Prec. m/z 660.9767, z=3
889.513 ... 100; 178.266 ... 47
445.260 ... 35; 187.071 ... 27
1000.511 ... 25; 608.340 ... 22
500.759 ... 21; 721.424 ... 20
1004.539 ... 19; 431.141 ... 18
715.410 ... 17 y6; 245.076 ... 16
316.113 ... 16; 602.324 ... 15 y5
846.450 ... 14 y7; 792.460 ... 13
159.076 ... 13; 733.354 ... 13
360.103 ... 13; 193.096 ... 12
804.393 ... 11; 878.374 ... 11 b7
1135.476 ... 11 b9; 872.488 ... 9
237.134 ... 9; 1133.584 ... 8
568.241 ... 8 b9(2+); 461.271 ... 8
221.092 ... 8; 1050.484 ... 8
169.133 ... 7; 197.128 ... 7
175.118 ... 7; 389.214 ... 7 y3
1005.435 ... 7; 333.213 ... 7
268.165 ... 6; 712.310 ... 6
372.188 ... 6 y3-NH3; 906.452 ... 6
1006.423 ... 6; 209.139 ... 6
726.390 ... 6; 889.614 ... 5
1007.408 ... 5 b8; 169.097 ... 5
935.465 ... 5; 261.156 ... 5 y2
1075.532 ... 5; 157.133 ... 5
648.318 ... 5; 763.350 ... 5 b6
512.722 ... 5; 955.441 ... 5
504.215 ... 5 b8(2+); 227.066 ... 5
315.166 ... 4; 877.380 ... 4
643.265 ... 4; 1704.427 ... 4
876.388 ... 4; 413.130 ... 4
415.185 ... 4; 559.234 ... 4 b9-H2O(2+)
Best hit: MSMK[Carbamidomethyl]EVDEQMLNVQNK (confidence 0.45) / [Carbamidomethyl]-MSMKEVDEQMLNVQNK (confidence 0.15) / MSMKE[Carbamidomethyl]VDEQMLNVQNK (confidence 0.10)
Precursor neutral mass: 1979.908 Da

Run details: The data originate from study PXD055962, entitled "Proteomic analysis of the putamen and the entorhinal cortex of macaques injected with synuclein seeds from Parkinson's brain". Sample conditions: organism: Papio (baboon). The sample was digested using trypsin. The spectra come from Orbitrap Fusion Lumos, and fragmentation was by HCD.